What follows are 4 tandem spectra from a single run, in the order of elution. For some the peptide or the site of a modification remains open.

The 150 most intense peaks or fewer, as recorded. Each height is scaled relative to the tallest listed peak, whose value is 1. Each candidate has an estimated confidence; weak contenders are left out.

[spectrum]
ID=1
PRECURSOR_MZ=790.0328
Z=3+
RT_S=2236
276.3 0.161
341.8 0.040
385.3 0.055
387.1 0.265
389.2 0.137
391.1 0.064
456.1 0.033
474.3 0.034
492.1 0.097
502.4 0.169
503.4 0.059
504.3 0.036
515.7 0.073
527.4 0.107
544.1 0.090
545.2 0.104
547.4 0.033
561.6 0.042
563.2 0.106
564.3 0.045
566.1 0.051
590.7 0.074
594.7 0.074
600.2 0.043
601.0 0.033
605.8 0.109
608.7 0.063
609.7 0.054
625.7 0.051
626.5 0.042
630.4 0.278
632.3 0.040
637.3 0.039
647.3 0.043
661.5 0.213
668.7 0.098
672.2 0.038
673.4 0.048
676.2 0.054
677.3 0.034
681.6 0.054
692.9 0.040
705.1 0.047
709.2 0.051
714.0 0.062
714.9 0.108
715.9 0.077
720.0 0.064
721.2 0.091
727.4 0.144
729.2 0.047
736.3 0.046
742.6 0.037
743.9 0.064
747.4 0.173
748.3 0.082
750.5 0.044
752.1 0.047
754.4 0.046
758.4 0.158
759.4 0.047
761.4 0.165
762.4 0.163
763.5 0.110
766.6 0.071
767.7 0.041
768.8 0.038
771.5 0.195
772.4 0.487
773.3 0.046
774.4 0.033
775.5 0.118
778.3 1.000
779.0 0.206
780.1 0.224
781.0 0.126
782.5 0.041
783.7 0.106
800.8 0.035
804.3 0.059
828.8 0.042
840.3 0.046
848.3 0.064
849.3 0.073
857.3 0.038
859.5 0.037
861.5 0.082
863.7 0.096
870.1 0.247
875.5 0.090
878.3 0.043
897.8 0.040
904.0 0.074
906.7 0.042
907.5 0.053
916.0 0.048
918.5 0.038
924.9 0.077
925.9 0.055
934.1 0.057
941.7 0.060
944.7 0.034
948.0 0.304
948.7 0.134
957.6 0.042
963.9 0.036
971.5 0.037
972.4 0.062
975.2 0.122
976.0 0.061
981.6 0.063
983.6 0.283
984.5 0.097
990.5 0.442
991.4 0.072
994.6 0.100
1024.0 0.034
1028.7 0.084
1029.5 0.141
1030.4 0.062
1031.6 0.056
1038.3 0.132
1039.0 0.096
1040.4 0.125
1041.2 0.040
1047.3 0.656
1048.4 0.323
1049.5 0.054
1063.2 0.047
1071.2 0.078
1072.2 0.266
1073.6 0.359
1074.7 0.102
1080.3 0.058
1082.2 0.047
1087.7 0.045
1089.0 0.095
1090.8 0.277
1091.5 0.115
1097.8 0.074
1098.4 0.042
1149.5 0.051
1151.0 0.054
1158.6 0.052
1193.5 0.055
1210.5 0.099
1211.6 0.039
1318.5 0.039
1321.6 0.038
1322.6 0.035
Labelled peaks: b18++ or y9 = 1047.3 | y8 = 990.5 | y15++ = 948.0 | y16++ = 983.6 | y5 = 630.4 | y18++ = 1090.8 | b15++ = 870.1 | y12++ = 780.1 | b11++ = 661.5 | b13++ = 747.4 | y4 = 502.4 | y6 = 761.4 | y2 = 276.3 | y18+++ = 727.4 | y9-H2O = 1029.5 | y3 = 389.2 | y17++ = 1040.4 | y10++ = 605.8 | b6-H2O = 527.4 | b6 = 545.2 | y10 = 1210.5 | y7 = 875.5 | y8 M+1 = 991.4 | y9-H2O M+1 = 1030.4 | y4 M+1 = 503.4 | b10 = 1158.6 | b7 = 673.4 | y10 M+1 = 1211.6 | b11 = 1321.6 | b11 M+1 = 1322.6 | b5 = 474.3
First choice: STTLAAQHC[+71.0371]C[+71.0371]YGDNMQLITR [fairly high, 90%]
Organism: Mus musculus

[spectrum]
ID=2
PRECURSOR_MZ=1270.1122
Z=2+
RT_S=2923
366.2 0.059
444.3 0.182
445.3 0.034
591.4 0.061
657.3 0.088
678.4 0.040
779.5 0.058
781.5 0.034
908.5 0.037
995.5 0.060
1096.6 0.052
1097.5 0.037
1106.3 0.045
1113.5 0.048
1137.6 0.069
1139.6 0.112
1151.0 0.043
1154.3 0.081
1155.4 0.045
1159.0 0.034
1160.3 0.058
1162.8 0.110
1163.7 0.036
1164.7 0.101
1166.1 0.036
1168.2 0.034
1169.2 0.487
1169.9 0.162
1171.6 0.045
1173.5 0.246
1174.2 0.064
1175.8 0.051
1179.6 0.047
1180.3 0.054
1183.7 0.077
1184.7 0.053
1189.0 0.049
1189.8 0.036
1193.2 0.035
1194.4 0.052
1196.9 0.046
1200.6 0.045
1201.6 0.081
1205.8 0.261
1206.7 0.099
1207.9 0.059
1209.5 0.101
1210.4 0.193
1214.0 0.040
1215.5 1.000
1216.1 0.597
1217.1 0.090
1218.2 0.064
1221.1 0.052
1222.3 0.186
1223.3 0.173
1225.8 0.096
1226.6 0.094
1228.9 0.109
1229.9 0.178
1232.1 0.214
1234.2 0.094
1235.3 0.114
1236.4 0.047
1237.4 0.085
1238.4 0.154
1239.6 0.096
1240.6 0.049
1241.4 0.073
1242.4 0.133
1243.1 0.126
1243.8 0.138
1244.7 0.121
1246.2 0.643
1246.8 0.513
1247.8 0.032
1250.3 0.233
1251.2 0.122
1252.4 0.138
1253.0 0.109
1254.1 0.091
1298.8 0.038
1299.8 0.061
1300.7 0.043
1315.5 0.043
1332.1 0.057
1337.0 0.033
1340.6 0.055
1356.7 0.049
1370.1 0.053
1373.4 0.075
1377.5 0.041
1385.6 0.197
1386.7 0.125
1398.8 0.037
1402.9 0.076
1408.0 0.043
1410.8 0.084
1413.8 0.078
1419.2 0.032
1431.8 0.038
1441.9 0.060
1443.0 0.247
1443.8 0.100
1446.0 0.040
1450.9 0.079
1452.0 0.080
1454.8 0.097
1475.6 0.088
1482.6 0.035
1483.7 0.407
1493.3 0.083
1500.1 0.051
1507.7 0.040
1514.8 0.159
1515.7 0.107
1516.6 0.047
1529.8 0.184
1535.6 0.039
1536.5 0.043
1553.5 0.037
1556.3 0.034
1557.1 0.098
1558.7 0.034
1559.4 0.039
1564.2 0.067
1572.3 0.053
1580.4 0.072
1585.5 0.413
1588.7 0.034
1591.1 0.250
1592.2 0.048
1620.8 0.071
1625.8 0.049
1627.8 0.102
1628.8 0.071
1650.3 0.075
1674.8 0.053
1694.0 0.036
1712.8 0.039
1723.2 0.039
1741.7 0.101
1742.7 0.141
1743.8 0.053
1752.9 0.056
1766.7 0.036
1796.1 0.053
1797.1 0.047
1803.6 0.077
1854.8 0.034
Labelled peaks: y13 = 1385.6 | y4 = 444.3 | y14 = 1514.8 | b16-H2O = 1742.7 | y13 M+1 = 1386.7 | y21++ = 1162.8 | y14 M+1 = 1515.7 | y15 = 1627.8 | y16 = 1741.7 | a6 = 657.3 | y11 = 1183.7 | y15 M+1 = 1628.8 | b10-NH3 = 1137.6 | y5 = 591.4 | y9 = 995.5 | y7 = 779.5 | y11 M+1 = 1184.7 | y10 = 1096.6 | b12 = 1356.7 | y6 = 678.4 | y10 M+1 = 1097.5 | y8 = 908.5 | y4 M+1 = 445.3 | b7-NH3 = 781.5 | y17 = 1854.8
First choice: SQLQNNLNLESDSTSETSFPLSK [fairly high, 90%]
Cleavages seen: 14 of 22; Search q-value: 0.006; Organism: Mus musculus

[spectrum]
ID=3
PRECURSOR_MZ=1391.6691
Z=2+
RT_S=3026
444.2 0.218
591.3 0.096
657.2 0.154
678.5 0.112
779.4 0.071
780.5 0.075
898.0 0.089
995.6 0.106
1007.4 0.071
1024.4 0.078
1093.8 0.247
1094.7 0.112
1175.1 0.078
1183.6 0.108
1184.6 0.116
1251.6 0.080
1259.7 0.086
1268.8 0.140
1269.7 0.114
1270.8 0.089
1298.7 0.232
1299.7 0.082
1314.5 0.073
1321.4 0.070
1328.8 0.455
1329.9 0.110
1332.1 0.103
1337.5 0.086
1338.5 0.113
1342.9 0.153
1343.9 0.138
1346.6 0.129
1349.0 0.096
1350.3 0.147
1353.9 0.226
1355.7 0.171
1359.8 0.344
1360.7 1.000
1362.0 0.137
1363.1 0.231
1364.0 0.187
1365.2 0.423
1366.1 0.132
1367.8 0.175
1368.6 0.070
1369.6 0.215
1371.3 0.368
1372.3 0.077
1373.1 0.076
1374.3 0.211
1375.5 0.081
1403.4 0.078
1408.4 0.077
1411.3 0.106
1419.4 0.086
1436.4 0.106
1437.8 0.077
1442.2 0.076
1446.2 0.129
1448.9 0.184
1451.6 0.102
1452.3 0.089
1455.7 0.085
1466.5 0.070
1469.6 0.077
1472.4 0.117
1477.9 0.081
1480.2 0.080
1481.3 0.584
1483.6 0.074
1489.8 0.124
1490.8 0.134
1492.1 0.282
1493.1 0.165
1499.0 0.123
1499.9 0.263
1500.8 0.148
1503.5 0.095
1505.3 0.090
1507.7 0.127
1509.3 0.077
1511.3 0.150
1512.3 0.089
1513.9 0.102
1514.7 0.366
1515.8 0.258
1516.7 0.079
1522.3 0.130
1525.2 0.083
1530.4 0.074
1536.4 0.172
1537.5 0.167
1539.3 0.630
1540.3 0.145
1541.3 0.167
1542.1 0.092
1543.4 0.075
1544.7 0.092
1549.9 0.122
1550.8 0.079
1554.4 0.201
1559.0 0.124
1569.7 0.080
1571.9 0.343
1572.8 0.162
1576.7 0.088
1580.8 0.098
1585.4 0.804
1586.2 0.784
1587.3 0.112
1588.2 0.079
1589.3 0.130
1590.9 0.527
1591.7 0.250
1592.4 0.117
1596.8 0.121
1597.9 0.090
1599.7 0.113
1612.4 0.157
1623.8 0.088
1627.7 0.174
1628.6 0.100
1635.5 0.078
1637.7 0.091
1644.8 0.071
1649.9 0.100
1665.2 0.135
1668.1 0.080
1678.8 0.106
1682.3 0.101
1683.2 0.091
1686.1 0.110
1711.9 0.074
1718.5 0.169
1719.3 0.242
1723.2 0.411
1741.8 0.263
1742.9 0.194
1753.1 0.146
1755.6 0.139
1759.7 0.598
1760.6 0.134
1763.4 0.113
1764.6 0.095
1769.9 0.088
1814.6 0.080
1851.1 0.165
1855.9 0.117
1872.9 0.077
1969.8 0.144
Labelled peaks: y14 = 1514.7 | y16 = 1741.8 | y14 M+1 = 1515.8 | y12 or y24++ = 1298.7 | y4 = 444.2 | y16 M+1 = 1742.9 | y15 = 1627.7 | b12 = 1268.8 | b12 M+1 = 1269.7 | b15 = 1599.7 | y6 = 678.5 | y11 = 1183.6 | y9 = 995.6 | y15 M+1 = 1628.6 | y5 = 591.3 | b17-H2O = 1769.9 | b12-NH3 = 1251.6 | b10-NH3 = 1024.4 | y7 = 779.4 | b14-H2O = 1466.5
First choice: VSGSQLQNNLNLESDSTSETSFPLSK [medium, 80%]

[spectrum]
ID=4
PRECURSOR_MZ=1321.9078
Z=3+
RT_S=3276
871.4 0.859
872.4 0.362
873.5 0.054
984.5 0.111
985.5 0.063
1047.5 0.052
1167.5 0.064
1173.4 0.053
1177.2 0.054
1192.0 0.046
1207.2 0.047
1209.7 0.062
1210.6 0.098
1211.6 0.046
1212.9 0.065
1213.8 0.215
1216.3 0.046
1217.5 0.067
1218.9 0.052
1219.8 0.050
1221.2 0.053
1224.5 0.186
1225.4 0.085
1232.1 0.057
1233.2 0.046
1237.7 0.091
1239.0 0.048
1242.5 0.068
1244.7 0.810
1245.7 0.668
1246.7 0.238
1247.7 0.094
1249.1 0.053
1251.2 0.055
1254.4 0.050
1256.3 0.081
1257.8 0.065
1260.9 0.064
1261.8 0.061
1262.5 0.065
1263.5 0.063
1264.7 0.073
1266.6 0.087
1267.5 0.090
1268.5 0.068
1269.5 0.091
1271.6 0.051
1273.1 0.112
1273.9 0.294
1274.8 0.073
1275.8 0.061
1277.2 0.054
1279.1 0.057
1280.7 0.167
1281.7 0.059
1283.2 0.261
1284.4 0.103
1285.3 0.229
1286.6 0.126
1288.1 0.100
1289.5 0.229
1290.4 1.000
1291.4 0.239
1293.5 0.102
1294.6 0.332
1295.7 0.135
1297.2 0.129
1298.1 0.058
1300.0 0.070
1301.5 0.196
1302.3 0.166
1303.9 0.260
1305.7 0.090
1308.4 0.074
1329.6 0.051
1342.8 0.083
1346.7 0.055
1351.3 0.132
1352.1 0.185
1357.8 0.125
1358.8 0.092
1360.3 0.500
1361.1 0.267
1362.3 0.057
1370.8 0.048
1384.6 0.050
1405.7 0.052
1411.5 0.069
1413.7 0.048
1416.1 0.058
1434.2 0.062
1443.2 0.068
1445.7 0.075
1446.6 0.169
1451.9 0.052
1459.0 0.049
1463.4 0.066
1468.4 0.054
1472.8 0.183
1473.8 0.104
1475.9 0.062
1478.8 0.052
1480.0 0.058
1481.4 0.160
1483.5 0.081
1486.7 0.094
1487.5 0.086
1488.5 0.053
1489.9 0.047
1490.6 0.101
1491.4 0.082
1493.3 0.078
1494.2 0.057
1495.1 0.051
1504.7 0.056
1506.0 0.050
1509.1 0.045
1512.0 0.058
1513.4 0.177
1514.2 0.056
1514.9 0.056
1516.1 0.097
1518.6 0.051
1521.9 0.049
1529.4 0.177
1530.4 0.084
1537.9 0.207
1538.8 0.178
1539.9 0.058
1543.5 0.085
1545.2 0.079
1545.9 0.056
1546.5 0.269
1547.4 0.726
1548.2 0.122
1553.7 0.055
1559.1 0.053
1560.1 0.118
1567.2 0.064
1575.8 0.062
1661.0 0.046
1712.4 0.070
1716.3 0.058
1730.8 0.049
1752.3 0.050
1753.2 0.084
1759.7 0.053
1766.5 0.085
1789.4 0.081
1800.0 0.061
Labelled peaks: y8 = 871.4 | y11 = 1244.7 | y11 M+1 = 1245.7 | b23++ = 1360.3 | y8 M+1 = 872.4 | b22-H2O++ or y23-H2O++ = 1294.6 | y23++ or b22++ = 1303.9 | y13 = 1472.8 | y12 = 1357.8 | y9 = 984.5 | y13 M+1 = 1473.8 | b10 = 1210.6 | b12 = 1486.7 | y12 M+1 = 1358.8 | b12 M+1 = 1487.5 | y9 M+1 = 985.5 | b9 = 1047.5 | b14 = 1730.8 | b10 M+1 = 1211.6
First choice: RANFDEENAYFEDEEEDSSNVDLPYIPAENSPTR selected as M+1 [very low, 30%] or RANFDEENAYFEDEEEDSSN(deam)VDLPYIPAENSPTR [very low, 15%] or RAN(deam)FDEENAYFEDEEEDSSNVDLPYIPAENSPTR [very low, 5%] or RANFDEEN(deam)AYFEDEEEDSSNVDLPYIPAENSPTR [very low, 5%]
The extra dalton could be deamidation or an isotope peak.

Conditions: Sampled organism(s): Mus musculus. Recorded for this sample: material: purified recombinant protein (ISM1-His); genotype: recombinant His-tagged Ism1; method: LC-MS, 6220 time-of-flight. The digestion used trypsin. Fragmentation type: CID. Expect fragment mass errors of up to 0.5 m/z.